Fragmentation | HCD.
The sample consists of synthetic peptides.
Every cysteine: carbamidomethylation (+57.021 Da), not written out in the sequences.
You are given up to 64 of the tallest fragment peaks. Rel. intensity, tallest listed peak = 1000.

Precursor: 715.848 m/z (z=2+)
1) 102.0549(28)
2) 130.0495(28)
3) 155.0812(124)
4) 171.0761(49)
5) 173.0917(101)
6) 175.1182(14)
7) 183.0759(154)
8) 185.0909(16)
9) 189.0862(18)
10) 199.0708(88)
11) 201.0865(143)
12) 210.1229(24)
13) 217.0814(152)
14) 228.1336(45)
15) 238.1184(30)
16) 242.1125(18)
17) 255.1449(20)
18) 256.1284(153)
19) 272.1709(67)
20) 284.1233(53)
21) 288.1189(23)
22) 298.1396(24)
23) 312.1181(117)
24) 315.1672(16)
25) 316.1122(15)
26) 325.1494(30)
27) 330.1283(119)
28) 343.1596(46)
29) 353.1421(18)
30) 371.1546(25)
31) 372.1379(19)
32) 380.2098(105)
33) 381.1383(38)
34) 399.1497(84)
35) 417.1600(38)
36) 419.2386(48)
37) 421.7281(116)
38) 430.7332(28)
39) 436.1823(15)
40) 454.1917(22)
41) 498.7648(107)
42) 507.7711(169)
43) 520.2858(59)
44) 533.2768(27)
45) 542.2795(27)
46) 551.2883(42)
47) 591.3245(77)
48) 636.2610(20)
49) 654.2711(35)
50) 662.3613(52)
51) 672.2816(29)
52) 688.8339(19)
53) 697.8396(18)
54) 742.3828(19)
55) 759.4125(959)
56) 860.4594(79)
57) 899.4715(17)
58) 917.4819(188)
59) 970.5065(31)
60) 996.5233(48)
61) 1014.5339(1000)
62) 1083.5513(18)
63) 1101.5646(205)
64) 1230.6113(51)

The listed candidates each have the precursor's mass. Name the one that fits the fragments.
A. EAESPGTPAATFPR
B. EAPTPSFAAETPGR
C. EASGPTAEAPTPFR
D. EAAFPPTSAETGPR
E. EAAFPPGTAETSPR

Option A. b and y ions matched in the spectrum: 20 for A, 4 for B, 6 for C, 4 for D and 4 for E.

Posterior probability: 0.99
Fragment ions: 175.12 y1, 272.17 y2, 419.24 y3, 520.29 y4, 591.32 y5, 662.36 y6, 759.41 y7, 380.21 y7++, 860.46 y8, 430.73 y8++, 917.48 y9, 1014.53 y10, 507.77 y10++, 1101.56 y11, 551.29 y11++, 1230.61 y12, 201.09 b2, 330.13 b3, 417.16 b4, 672.28 b7, 255.14 y2-NH3, 742.38 y7-NH3, 421.73 y8-H2O++, 899.47 y9-H2O, 996.52 y10-H2O, 498.76 y10-H2O++, 1083.55 y11-H2O, 542.28 y11-H2O++, 183.08 b2-H2O, 312.12 b3-H2O, 399.15 b4-H2O, 654.27 b7-H2O, 102.05 a1, 173.09 a2, 155.08 int. PG, 185.09 int. SP, 189.09 int. ES-CO, 199.07 int. ES-H2O, 217.08 int. ES, 238.12 int. PGT-H2O, 242.11 int. SPG, 256.13 int. PGT, 288.12 int. AES, 343.16 int. SPGT, 371.15 int. ESPG